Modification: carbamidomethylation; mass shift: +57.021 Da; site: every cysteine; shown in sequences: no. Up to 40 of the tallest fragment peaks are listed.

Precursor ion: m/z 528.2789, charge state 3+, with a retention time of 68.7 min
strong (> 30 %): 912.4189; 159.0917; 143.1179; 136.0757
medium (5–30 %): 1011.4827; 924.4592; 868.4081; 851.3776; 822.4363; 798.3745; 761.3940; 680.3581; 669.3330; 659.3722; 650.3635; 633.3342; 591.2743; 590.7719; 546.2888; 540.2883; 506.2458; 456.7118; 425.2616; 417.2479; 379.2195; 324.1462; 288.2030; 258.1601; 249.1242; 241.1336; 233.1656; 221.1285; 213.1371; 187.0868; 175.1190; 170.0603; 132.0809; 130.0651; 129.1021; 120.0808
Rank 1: TFRDLQYLEELR [high]
Modified residues: none
Chemical formula: C71H111N19O22
Matched intensity: 35%
Backbone bonds with an ion: 8 of 11
Organism: Dicentrarchus labrax
Observed mass: 1581.815 Da
Labelled peaks: 120.0808 imm. F; 136.0757 imm. Y; 175.1190 y1; 221.1285 a2; 249.1242 b2; 288.2030 y2; 417.2479 y3; 546.2888 y4; 633.3342 b5; 659.3722 y5; 761.3940 b6; 822.4363 y6; 924.4592 b7

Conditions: This sample is of Dicentrarchus labrax origin. The sample: material: blood serum. Proteins were subjected to digestion with trypsin. For these measurements the instrument was Orbitrap Exploris 480.